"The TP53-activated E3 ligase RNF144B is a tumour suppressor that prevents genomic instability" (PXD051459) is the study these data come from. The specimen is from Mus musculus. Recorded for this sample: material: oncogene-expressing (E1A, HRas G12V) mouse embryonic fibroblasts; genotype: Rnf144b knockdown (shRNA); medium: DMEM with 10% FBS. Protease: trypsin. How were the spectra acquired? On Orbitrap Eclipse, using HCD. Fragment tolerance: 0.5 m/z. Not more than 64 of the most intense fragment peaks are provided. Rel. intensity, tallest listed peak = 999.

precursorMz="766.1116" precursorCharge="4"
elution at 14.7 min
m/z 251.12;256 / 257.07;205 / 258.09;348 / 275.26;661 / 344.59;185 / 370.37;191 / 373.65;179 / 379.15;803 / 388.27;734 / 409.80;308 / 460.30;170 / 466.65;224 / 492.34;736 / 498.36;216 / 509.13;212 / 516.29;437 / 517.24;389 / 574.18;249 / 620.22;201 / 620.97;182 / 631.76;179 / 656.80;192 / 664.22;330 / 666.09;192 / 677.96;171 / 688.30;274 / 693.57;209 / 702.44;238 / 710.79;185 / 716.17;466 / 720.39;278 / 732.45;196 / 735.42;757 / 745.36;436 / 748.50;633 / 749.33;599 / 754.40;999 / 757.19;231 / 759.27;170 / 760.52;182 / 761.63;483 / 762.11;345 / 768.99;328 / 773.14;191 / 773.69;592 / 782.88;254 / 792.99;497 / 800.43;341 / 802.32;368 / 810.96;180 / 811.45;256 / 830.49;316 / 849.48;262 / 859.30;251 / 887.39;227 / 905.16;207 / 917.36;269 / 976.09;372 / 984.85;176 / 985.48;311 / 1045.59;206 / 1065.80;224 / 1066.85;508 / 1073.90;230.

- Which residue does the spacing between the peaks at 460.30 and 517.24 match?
  Measured gap 56.94 versus residue mass 57.02: a match to glycine (G).

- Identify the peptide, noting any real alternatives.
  {"RAHTPTPGIYMGRPTHSGGGGGGGGGGGGGGGGGGR": "99%"}

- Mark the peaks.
  409.80 [b8++] | 460.30 [y6] | 517.24 [y7] | 574.18 [y8] | 656.80 [y26+++] | 664.22 [b6] | 688.30 [y10] | 716.17 [b22+++] | 745.36 [y11] | 761.63 [prec-H2O++++] | 800.43 [b8-H2O or y30+++] | 802.32 [y12] | 859.30 [y13] | 887.39 [b16++ or b31+++]

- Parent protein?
  Transformer-2 protein homolog alpha (Tra2a, E9QP00), residues 197 to 232.

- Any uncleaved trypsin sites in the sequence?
  1 missed: after R1.

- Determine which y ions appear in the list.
  y6, y7, y8, y10, y11, y12, y13 and y26.

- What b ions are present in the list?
  b6, b8 and b22.